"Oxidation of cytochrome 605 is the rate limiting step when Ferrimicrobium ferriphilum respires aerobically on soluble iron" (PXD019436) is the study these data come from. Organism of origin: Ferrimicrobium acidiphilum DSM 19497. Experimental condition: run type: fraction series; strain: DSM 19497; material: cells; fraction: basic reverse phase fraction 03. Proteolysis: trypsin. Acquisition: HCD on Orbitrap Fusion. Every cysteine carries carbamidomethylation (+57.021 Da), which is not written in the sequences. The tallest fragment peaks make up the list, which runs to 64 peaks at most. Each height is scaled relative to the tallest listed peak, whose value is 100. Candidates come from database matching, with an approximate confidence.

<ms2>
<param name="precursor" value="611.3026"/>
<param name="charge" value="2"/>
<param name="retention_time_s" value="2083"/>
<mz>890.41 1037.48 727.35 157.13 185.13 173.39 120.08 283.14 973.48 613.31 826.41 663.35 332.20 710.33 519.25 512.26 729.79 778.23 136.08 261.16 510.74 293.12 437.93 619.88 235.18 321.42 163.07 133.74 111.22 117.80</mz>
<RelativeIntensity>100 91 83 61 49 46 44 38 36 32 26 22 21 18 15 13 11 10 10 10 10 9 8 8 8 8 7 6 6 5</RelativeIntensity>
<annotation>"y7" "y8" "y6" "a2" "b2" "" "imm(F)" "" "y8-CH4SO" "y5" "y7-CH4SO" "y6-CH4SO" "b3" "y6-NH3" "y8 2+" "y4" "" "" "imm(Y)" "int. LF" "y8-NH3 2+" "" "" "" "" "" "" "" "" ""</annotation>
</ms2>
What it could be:
#1 ALFYNTAM[Oxidation]FK - very high
Share of listed intensity explained: 79%
Protein match: Multiple sugar-binding protein (msmE, A0A0D8FU92)
Protein's organism: Ferrimicrobium acidiphilum
Measured neutral mass: 1220.591 Da